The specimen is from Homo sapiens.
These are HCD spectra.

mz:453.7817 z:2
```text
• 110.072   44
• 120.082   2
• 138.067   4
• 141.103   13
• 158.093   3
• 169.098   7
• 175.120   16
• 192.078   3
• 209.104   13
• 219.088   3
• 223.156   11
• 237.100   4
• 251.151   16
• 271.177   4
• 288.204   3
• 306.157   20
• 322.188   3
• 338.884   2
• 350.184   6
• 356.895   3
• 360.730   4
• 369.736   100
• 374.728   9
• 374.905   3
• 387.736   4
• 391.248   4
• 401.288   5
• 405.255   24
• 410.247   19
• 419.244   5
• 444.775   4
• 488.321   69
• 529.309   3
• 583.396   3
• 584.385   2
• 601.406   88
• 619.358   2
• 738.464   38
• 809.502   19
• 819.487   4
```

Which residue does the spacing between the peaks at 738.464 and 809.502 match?
The residue matching the gap of 71.038 is alanine (A), residue mass 71.037.

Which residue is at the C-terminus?
R, arginine.

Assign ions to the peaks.
110.072	immonium H
141.103	a2
158.093	y1-NH3
169.098	b2
175.120	y1
209.104	internal AH
223.156	internal HL-CO
251.151	internal HL
271.177	y2-NH3
288.204	y2
306.157	b3
322.188	internal AHL
360.730	y6-H2O++
369.736	y6++
391.248	a4
401.288	y3
405.255	y7++
419.244	b4
444.775	p-H2O++
488.321	y4
583.396	y5-H2O
601.406	y5
619.358	b6
738.464	y6
809.502	y7

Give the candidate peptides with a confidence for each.
1. PAHLSLIR, confident, 99%

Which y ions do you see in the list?
y1, y2, y3, y4, y5, y6 and y7.

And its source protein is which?
Signal recognition particle subunit SRP72 (SRP72, O76094), residues 444 to 451.